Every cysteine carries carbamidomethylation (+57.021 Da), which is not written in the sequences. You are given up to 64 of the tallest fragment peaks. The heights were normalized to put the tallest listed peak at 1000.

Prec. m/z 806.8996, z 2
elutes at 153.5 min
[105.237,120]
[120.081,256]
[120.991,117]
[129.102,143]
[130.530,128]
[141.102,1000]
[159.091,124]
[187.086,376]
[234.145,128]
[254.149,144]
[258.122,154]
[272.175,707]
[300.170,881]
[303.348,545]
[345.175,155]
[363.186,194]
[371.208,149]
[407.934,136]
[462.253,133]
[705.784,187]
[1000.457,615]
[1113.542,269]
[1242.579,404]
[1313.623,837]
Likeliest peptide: LWAELFDEFVESK
Probability: 99%
Molecular formula: C77H109N15O23; Calculated monoisotopic mass: 1611.7821 Da; Intensity explained: 65%; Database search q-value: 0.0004; From protein: Lysine--tRNA ligase (lysS, B9L9J2); Position in protein: 359-371; Precursor neutral mass: 1611.785 Da; Residues the ladder does not order: L1-W2, F6-F9, S12-K13
Fragment annotation: 120.081: imm. F; 129.102: y1-18; 159.091: imm. W; 234.145: y2; 258.122: internal WA; 272.175: a2; 300.170: b2; 345.175: y3-18; 363.186: y3; 371.208: b3; 462.253: y4; 1000.457: y8; 1113.542: y9; 1242.579: y10; 1313.623: y11

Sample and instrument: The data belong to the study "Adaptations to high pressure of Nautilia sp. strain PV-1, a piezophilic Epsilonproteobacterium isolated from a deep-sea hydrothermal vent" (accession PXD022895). The sample derives from Nautilia sp. PV-1. Sample details: strain: PV-1; material: cells; genome: NZ_CP026530. Protease used: trypsin. Instrument for these spectra: Q Exactive HF.